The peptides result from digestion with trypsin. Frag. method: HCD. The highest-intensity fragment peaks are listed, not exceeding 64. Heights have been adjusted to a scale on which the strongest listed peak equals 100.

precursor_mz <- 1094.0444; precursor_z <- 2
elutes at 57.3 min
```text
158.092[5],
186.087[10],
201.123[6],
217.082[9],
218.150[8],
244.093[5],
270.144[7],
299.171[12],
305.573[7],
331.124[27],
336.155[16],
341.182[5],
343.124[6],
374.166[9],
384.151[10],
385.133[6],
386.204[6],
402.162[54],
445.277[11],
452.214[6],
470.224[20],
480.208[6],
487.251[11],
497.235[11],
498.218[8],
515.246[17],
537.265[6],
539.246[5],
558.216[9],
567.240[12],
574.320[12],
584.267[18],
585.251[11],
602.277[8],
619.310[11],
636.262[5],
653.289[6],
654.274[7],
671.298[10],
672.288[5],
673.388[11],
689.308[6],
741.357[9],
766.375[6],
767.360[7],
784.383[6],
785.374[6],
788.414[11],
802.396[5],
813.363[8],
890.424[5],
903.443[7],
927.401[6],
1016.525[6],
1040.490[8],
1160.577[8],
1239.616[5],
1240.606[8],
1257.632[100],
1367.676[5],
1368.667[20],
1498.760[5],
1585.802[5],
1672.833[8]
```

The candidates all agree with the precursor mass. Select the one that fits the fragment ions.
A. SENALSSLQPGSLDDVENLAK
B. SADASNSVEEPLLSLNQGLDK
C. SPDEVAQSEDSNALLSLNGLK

Result: A, SENALSSLQPGSLDDVENLAK. Matched b and y ions by option: 19 for A, 0 for B and 0 for C.

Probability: 0.99
Annotated peaks: {"158.092": "internal-NA-CO", "186.087": "internal-NA", "201.123": "y2-NH3", "217.082": "b2", "218.150": "y2", "244.093": "internal-EN", "299.171": "internal-NAL", "331.124": "b3", "374.166": "a4", "384.151": "b4-H2O", "385.133": "b4-NH3", "386.204": "internal-NALS", "402.162": "b4", "445.277": "y4", "470.224": "internal-PGSLD", "487.251": "a5", "497.235": "b5-H2O", "498.218": "b5-NH3", "515.246": "b5", "574.320": "y5", "584.267": "b6-H2O", "585.251": "b6-NH3", "602.277": "b6", "671.298": "b7-H2O", "672.288": "b7-NH3", "673.388": "y6", "689.308": "b7", "784.383": "b8-H2O", "785.374": "b8-NH3", "788.414": "y7", "802.396": "b8", "903.443": "y8", "1016.525": "y9", "1160.577": "y11", "1239.616": "y12-H2O", "1240.606": "y12-NH3", "1257.632": "y12", "1367.676": "y13-H2O", "1368.667": "y13-NH3", "1498.760": "y14", "1585.802": "y15", "1672.833": "y16"}